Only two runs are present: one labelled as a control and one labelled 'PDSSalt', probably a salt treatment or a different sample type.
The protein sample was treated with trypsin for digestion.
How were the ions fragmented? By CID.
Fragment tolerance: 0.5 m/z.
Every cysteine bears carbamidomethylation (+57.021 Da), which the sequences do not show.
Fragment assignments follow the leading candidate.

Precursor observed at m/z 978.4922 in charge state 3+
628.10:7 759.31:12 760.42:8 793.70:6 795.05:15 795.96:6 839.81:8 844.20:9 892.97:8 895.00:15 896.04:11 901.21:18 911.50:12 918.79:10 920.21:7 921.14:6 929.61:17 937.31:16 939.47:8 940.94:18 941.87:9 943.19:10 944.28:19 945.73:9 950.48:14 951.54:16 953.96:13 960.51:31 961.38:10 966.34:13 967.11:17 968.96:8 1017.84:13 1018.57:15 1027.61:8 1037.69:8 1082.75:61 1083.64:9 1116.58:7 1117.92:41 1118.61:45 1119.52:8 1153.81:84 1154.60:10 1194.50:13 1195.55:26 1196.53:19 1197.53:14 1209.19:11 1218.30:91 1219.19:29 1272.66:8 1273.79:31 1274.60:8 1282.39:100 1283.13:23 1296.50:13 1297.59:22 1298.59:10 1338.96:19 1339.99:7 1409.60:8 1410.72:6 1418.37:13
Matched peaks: 1027.61 y9, 795.05 y14^2+, 901.21 y16^2+, 1082.75 y19^2+, 1153.81 y21^2+, 1218.30 y22^2+, 1282.39 y23^2+, 1338.96 y24^2+, 953.96 b18^2+, 1116.58 b11-NH3, 1117.92 y20^2+ or b21^2+
Sequence: VSALQEAAEAYLVGLFEDTNLCAIHAK
Certainty: high, 90%
Other possibilities: n/a
Calculated monoisotopic mass: 2932.4641 Da
Backbone bonds with an ion: 8 of 26
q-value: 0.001
Measured neutral mass: 2932.455 Da